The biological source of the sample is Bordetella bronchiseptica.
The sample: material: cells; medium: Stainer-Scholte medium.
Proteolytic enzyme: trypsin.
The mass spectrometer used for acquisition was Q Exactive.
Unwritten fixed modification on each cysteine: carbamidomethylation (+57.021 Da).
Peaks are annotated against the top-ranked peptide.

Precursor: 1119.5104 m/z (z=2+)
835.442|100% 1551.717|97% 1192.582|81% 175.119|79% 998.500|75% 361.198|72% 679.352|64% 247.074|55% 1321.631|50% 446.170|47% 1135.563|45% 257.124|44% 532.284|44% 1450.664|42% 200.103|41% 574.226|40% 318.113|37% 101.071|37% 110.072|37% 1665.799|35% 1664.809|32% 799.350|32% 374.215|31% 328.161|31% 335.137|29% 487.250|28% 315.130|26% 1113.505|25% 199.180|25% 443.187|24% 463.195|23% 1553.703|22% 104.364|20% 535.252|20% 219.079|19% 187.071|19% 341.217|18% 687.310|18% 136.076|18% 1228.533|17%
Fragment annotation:
Imm-Q 101.071
Imm-H 110.072
Imm-Y 136.076
y1 175.119
int(DA) 187.071
int(AQ) 200.103
a2 219.079
b2 247.074
int(QQ) 257.124
int(DAQ) 315.130
b3 318.113
int(AQQ) 328.161
y4 374.215
int(DAQQ) 443.187
b4 446.170
y6 532.284
b5 574.226
y7 679.352
b6 687.310
y9 835.442
y10 998.500
y11 1135.563
y12 1192.582
y13 1321.631
y14 1450.664
y15 1551.717
y16 1664.809
y16 M+1 1665.799
Rank 1: MDAQQLTEEGHYGVFGTAGAR
Estimated confidence: confident, 99%
Modified residues: none | Chemical formula: C95H144N28O33S | Precursor mass error: -4.9 ppm | Protein: Aconitate hydratase B (acnB, A0A0H3LKS2) | Species: Bordetella bronchiseptica | Observed mass: 2237.006 Da | Stretches of unproven order: M1-D2, G13-V14, G16-T17, A18-A20
Probably mixed in: LINAAGSGLNVDSQVAHDDWR, charge 2, m/z 1119.54; its peaks: b3 341.217, y2 361.198, y6 799.350, y9 1113.505, y10 1228.533